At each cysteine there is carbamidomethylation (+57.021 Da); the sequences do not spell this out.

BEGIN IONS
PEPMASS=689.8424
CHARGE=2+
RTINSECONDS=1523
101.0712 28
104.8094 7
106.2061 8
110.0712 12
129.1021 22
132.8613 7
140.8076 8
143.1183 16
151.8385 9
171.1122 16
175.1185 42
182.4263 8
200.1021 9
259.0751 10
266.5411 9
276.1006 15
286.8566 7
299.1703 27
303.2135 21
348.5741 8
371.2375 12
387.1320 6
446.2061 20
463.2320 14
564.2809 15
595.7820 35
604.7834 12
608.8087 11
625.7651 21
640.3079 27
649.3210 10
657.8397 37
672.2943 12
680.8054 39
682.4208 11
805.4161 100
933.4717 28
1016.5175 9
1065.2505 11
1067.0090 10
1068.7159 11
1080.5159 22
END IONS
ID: VAQM(ox)QPEFEKR
Chance of being right: 99%
Formula: C59H95N17O19S; Share of listed intensity explained: 61%; Taxon: Marchantia polymorpha; Precursor neutral mass: 1377.670 Da
Peaks accounted for: 175.1185: y1, 303.2135: y2, 805.4161: y6, 933.4717: y7, 1080.5159: y8, 604.7834: y9^2, 640.3079: y10^2, 171.1122: b2, 299.1703: b3, 446.2061: b4, 1016.5175: y8-CH4SO, 595.7820: y9-H2O^2, 143.1183: a2, 657.8397: parent-CH4SO^2, 200.1021: int. AQ, 276.1006: int. QM(ox), 101.0712: immonium Q

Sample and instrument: The sample originates from Marchantia polymorpha. The sample: run type: fraction series; material: thallus with rhizoids; pooled conditions: Tak-1, Tak-2, Mpfer-1, Mpmri-1; extract: strong cation exchange fractionation; fraction: SCX fraction 8. The enzyme used for digestion was trypsin. For these measurements the instrument was Q Exactive Plus and fragmentation was done by HCD.